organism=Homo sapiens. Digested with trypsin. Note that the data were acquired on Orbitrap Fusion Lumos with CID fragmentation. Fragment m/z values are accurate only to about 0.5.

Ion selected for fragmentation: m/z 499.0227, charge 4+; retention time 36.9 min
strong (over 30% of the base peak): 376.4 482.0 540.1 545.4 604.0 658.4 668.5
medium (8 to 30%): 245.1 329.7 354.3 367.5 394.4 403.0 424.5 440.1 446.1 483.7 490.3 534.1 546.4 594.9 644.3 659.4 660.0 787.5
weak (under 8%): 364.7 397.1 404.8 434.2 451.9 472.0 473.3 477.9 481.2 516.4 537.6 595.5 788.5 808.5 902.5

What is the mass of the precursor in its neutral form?
The expression (m/z − 1.00728) × 4 evaluates to 1992.062 Da.

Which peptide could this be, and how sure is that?
(+229.16)-DEALEDEDNK(+229.16)K(+229.16), secure

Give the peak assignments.
329.7  b4 2+
364.7  y5 3+
367.5  y2 2+
376.4  y1
394.4  b5 2+
403.0  y6 3+
424.5  y3 2+
451.9  b6 2+
482.0  y4 2+
483.7  y8 3+
516.4  b7 2+
545.4  b3
594.9  y6-H2O 2+
604.0  y6 2+
658.4  b4
659.4  b4 isotope
668.5  y7 2+
787.5  b5
788.5  b5 isotope
902.5  b6

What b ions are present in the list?
b3, b4, b5, b6 and b7.

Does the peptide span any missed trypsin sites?
1, located after K10.

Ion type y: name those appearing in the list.
y1, y2, y3, y4, y5, y6, y7 and y8.

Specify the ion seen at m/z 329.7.
m/z 329.7 is due to b4 2+, that is, the first 4 residues (DEAL), charge 2+.